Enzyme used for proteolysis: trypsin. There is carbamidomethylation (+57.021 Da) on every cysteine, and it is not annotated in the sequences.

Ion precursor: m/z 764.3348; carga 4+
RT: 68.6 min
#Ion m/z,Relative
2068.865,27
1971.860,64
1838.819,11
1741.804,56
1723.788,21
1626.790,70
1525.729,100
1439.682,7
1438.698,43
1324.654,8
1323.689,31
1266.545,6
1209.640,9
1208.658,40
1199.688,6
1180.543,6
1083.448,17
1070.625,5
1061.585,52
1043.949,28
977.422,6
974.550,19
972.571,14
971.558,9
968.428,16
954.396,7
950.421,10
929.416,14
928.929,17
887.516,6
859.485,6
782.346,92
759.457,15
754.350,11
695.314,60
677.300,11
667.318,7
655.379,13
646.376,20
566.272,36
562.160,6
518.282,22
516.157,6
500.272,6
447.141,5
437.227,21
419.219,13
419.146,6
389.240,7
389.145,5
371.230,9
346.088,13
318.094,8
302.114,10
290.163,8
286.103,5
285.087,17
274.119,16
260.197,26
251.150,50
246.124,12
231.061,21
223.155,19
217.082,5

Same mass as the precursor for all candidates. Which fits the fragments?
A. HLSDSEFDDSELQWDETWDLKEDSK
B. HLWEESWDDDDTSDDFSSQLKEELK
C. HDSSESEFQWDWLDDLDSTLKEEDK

Candidate B.

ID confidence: confident
Ion assignments:
217.082,internal ES
223.155,a2+
231.061,internal DD
246.124,internal SW-CO
251.150,b2+
260.197,y2+
274.119,internal SW
302.114,internal WD
318.094,internal SDD
346.088,internal DDD
371.230,y3-H2O+
389.145,internal SWD
389.240,y3+
419.219,b3-H2O+
437.227,b3+
500.272,y4-H2O+
518.282,y4+
566.272,b4+
646.376,y5+
667.318,a5+
677.300,b5-H2O+
695.314,b5+
754.350,a6+
759.457,y6+
782.346,b6+
887.516,y7+
928.929,y16++
950.421,b7-H2O+
968.428,b7+
974.550,y8+
977.422,y17-H2O++
1043.949,y18++
1061.585,y9+
1083.448,b8+
1208.658,y10+
1323.689,y11+
1438.698,y12+
1525.729,y13+
1626.790,y14+
1723.788,y15-H2O+
1741.804,y15+
1838.819,y16-H2O+
1971.860,y17+
2068.865,y18-H2O+